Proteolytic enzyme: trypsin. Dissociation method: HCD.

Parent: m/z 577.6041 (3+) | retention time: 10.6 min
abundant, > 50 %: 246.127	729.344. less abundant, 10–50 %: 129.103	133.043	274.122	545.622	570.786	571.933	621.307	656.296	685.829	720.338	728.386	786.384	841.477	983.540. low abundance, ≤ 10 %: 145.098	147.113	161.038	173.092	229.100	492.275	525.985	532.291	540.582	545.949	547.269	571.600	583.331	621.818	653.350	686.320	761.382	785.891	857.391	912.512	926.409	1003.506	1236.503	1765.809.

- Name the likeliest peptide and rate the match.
  * C[+57.0215]LSETHGEREPC[+57.0215]KK: 99%

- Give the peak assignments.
  y1-H2O+: 129.103
a1+: 133.043
y1+: 147.113
a2+: 246.127
b2+: 274.122
y4+: 532.291
y9++: 570.786
precursor-H2O+++: 571.600
precursor-NH3+++: 571.933
y10++: 621.307
y11++: 685.829
y12-H2O++: 720.338
y12++: 729.344
y13++: 785.891
y8+: 1003.506

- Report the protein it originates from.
  E3 SUMO-protein ligase CBX4 (CBX4, O00257), residues 413 to 426.